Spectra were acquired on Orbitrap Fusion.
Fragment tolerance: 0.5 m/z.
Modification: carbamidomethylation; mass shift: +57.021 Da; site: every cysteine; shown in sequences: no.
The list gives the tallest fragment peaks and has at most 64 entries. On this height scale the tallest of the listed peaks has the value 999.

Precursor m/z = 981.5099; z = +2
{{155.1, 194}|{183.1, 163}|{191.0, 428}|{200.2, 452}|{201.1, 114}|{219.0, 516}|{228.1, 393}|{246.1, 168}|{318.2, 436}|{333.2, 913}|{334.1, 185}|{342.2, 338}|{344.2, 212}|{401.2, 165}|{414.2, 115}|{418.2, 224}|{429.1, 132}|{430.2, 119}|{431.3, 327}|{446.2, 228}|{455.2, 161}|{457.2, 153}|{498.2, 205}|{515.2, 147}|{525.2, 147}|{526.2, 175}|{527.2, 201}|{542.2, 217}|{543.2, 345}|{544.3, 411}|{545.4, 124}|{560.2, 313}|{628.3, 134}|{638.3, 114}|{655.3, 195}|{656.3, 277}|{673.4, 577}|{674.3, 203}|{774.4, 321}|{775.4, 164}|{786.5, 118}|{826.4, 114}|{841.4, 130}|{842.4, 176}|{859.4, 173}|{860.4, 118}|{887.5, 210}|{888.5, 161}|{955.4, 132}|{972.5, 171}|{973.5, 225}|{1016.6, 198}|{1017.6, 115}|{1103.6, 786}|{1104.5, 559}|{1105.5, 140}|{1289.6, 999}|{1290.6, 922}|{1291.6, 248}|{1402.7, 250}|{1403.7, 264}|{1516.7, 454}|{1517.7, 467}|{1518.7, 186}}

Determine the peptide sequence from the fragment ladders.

With a charge of 2+, the precursor at m/z 981.5099 amounts to 1961.005 Da as a neutral molecule.

y ladder, read from the C-terminal end, beginning with water plus a proton (19.018):
y 155.1: +136.1 = a gap, not read here
y 318.2: +163.1 = Y
y 431.3: +113.1 = L/I
y 544.3: +113.0 = L/I
y 673.4: +129.1 = E
y 774.4: +101.0 = T
y 887.5: +113.1 = L/I
y 1016.6: +129.1 = E
y 1103.6: +87.0 = S
y 1402.7: +299.1 = tentatively L/I + W, order unknown
y 1516.7: +114.0 = N
Between the last y ion and the whole peptide (MH+): 445.3 = a gap, not read here

Here is the b series, read from the N-terminus and starting from a proton (1.007):
b2 219.0: +218.0 = tentatively A + F, or A + M(+15.99), or M + S, order unknown
b3 333.2: +114.2 = N
b4 446.2: +113.0 = L/I
b5 560.2: +114.0 = N
b7 859.4: +299.2 = tentatively L/I + W, order unknown

Partial sequence: [218.0]NLN[299.2]SELTELLY[136.1]. Each L may be isoleucine.

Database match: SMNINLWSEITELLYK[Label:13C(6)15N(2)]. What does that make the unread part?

218.0 = SM (calculated 218.073)
299.2 = LW (calculated 299.163)
136.1 = K[Label:13C(6)15N(2)] (calculated 136.109)
Calculated mass 1961.006 Da; observed 1961.005 Da.

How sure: confident
Labelled peaks:
155.1 y1
318.2 y2
431.3 y3
544.3 y4
673.4 y5
774.4 y6
887.5 y7
1016.6 y8
1103.6 y9
1402.7 y11
1516.7 y12
219.0 b2
333.2 b3
446.2 b4
560.2 b5
859.4 b7
414.2 y3-NH3
429.1 b4-NH3
542.2 b5-H2O
543.2 b5-NH3
655.3 b6-H2O
841.4 b7-H2O
842.4 b7-NH3
191.0 a2
418.2 a4
656.3 b6-NH3 or y5-NH3
1289.6 y10 or b11
972.5 p-H2O²⁺
545.4 y4 13C
674.3 y5 13C
775.4 y6 13C
860.4 b7 13C
1017.6 y8 13C
1104.5 y9 13C
1403.7 y11 13C
1517.7 y12 13C